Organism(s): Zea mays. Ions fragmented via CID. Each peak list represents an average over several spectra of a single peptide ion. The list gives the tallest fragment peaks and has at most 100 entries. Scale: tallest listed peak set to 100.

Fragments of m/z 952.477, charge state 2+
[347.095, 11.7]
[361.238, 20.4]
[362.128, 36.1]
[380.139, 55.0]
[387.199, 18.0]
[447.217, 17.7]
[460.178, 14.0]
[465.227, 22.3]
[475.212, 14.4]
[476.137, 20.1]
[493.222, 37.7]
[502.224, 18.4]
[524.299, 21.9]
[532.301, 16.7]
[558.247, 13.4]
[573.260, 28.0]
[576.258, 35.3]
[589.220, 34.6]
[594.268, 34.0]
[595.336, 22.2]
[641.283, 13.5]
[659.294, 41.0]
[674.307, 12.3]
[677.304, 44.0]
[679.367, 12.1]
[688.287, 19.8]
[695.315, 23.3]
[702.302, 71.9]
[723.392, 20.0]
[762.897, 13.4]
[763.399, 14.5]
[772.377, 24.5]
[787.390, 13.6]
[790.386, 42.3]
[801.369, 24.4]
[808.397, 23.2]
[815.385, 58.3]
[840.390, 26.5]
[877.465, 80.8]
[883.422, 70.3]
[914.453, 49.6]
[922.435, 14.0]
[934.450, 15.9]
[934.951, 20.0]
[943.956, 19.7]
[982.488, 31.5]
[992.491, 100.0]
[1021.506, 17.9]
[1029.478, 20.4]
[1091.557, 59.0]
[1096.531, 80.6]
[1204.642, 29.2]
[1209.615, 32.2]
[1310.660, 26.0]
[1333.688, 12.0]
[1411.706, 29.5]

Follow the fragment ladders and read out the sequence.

Precursor: m/z 952.477; charge: 2+; neutral mass: 1902.939 Da.

From a start of water plus a proton (19.018), the y ions read from the C-terminal end:
y? 361.238: +342.220 = an unresolved gap
y? 524.299: +163.061 = Y
y? 595.336: +71.037 = A
y? 723.392: +128.056 = Q
y? 883.422: +160.030 = a gap (could be C + G, in either order)
y? 982.488: +99.066 = V
y? 1096.531: +114.043 = N
y? 1209.615: +113.084 = L/I
y? 1310.660: +101.045 = T
y? 1411.706: +101.046 = T
Last y ion to MH+: 492.24 = an unresolved gap

b ions in order from the N-terminus, measured from a proton (1.007):
b? 380.139: +379.132 = an unresolved gap
b? 493.222: +113.083 = L/I
b? 594.268: +101.046 = T
b? 695.315: +101.047 = T
b? 808.397: +113.082 = L/I
b? 922.435: +114.038 = N
b? 1021.506: +99.071 = V

What the steps support is [gap 379.132]LTTLNV[gap 160.030]QAY[gap 342.220]; they leave the rest open. Leu and Ile weigh the same, so both are written L.

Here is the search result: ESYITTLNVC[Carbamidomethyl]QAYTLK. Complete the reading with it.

379.132 Da is ESY, whose residues add up to 379.138.
160.030 Da is C[Carbamidomethyl], whose residues add up to 160.031.
342.220 Da is TLK, whose residues add up to 342.227.
Total: 1902.940 Da calculated, 1902.939 Da from the precursor.

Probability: 99%
Fragment ions: 361.238 [y3], 362.128 [b3-H2O], 380.139 [b3], 465.227 [a4], 475.212 [b4-H2O], 493.222 [b4], 524.299 [y4], 576.258 [b5-H2O], 594.268 [b5], 595.336 [y5], 677.304 [b6-H2O], 695.315 [b6], 723.392 [y6], 762.897 [y13++], 763.399 [y13++ M+1], 790.386 [b7-H2O], 808.397 [b7], 883.422 [y7], 922.435 [b8], 943.956 [precursor-NH3++], 982.488 [y8], 1021.506 [b9], 1096.531 [y9], 1209.615 [y10], 1310.660 [y11], 1411.706 [y12]